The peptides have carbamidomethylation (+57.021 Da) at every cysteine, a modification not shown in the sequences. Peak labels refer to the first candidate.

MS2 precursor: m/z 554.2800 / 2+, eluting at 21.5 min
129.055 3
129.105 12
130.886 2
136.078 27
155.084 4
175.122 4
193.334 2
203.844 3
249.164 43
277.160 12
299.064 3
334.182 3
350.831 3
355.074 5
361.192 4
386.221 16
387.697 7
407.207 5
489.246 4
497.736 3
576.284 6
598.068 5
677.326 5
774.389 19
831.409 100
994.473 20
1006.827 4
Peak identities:
  175.12 y_1
  361.19 y_3
  489.25 y_4
  576.28 y_5
  677.33 y_6
  774.39 y_7
  387.70 y_7++
  831.41 y_8
  994.47 y_9
  497.74 y_9++
  277.16 b_2
  334.18 b_3
  407.21 y_8-H2O++
  249.16 a_2
  155.08 int. GP
  136.08 imm Y
Top hit: IYGPTSQGER
Estimated probability: 99%
Lower-ranked matches: none
Formula: C47H74N14O17
Calculated monoisotopic mass: 1106.5356 Da
Mass error: +8.8 ppm
Intensity explained: 82%
Backbone bonds with an ion: 8 of 9
Organism: Homo sapiens
Neutral mass: 1106.545 Da

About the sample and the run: In terms of species, the sample is from Homo sapiens. Method used for fragmentation: HCD.